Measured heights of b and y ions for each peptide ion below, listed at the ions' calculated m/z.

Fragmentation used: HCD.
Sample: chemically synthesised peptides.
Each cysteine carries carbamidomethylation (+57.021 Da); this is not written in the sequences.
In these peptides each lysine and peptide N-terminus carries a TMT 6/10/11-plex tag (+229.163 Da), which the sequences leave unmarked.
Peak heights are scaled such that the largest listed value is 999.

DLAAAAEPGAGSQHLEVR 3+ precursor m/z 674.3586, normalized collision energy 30
175.119 459 y1
274.187 328 y2
327.190 65 y5^2+
345.197 197 b1
403.230 98 y3
434.735 33 y7^2+
458.281 98 b2
463.246 65 y8^2+
498.765 65 y9^2+
516.314 115 y4
527.275 115 y10^2+
529.318 197 b3
575.802 999 y11^2+
600.355 508 b4
653.373 540 y5
671.393 950 b5
742.430 606 b6
781.432 98 y6
868.464 65 y7
871.472 720 b7
925.485 229 y8
996.522 65 y9
1053.544 131 y10
1150.596 328 y11
1153.605 49 b11

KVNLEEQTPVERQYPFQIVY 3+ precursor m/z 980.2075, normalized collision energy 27
182.081 97 y1
281.150 322 y2
394.234 32 y3
400.773 64 b3^2+
457.315 97 b4^2+
521.837 258 b5^2+
586.358 258 b6^2+
650.387 516 b7^2+
700.911 999 b8^2+
766.413 161 y6
769.904 32 y12^2+
863.493 97 b11^2+
929.477 32 y7
941.544 64 b12^2+
1005.573 129 b13^2+
1042.666 32 b5
1087.104 773 b14^2+
1171.709 32 b6
1209.165 258 b16^2+
1213.636 32 y9
1273.194 612 b17^2+
1329.736 290 b18^2+
1400.815 64 b8
1538.800 129 y12

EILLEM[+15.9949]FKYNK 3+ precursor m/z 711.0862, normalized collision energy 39
359.213 999 b1
376.276 402 y1
472.297 736 b2
490.319 375 y2
505.824 222 y4^2+
579.358 250 y5^2+
585.381 749 b3
652.875 55 y6^2+
653.382 486 y3
698.465 458 b4
739.938 42 b8^2+
773.939 42 y8^2+
827.508 444 b5
830.481 55 y9^2+
878.491 28 b10^2+
887.023 42 y10^2+
1010.640 42 y4
1157.708 42 y5

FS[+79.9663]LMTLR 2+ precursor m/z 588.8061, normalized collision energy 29
175.119 999 y1
288.203 250 y2
377.239 260 b1
389.251 390 y3
520.291 210 y4
544.237 300 b2
633.375 779 y5
788.362 330 b4

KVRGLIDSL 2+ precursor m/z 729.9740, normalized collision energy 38
132.102 10 y1
219.134 20 y2
450.313 30 b4^2+
506.855 40 b5^2+
563.397 60 b6^2+
587.428 30 b1
620.911 999 b7^2+
664.427 70 b8^2+
686.497 10 b2
773.452 10 y7
872.520 10 y8

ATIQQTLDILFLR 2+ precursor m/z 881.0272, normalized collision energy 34
175.119 444 y1
288.203 74 y2
301.207 407 b1
402.255 444 b2
435.271 111 y3
515.339 407 b3
548.355 148 y4
643.398 370 b4
661.440 999 y5
771.456 222 b5
776.466 74 y6
872.504 592 b6
889.551 74 y7
985.588 111 b7
990.598 222 y8
1100.615 888 b8
1118.657 185 y9
1213.699 185 b9
1246.715 296 y10
1326.783 148 b10
1359.799 222 y11
1460.847 296 y12

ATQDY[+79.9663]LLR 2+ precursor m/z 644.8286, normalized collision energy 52
175.119 949 y1
288.203 120 y2
301.207 350 b1
401.287 70 y3
402.255 220 b2
530.314 170 b3
644.317 150 y4
645.341 999 b4
759.344 20 y5
888.370 30 b5